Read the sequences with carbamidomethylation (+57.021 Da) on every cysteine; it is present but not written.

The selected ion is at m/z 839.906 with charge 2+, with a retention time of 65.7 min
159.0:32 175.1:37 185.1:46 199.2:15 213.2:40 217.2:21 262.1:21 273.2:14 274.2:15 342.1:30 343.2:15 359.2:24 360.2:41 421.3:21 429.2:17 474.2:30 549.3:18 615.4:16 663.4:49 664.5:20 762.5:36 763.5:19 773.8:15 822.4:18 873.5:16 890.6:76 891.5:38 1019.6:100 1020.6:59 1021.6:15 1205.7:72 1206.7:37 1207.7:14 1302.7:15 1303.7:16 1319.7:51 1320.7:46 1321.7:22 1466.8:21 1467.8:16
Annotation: {"y1 +R": 175.1, "y2 +V": 274.2, "y3 +F": 421.3, "y4 +Q": 549.3, "y5 +N": 663.4, "y6 +V": 762.5, "y7 +Q": 890.6, "y8 +E": 1019.6, "y9 +W": 1205.7, "y10 +N": 1319.7, "y11 +F": 1466.8, "b2 +DP": 213.2, "b3 +F": 360.2, "b4 +N": 474.2, "y7-NH3": 873.5, "y10-NH3": 1302.7, "b3-H2O": 342.1, "a2": 185.1, "Imm-W": 159.0, "y5 isotope": 664.5, "y6 isotope": 763.5, "y7 isotope": 891.5, "y8 isotope": 1020.6, "y9 isotope": 1206.7, "y10-NH3 isotope": 1303.7, "y10 isotope": 1320.7, "y11 isotope": 1467.8}
Candidate: DPFNWEQVNQFVR, 99%
PTMs: none; Intensity explained: 81%; Bonds covered: 11 of 12; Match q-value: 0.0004; Taxon: Trypanosoma brucei; Order not shown by the fragments: D1-P2

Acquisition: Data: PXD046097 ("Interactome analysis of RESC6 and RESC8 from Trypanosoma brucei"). This sample is of Trypanosoma brucei origin. Digested with trypsin. The fragmentation method was HCD, and the measurements were made on Orbitrap Fusion Lumos. Expect fragment mass errors of up to 0.5 m/z.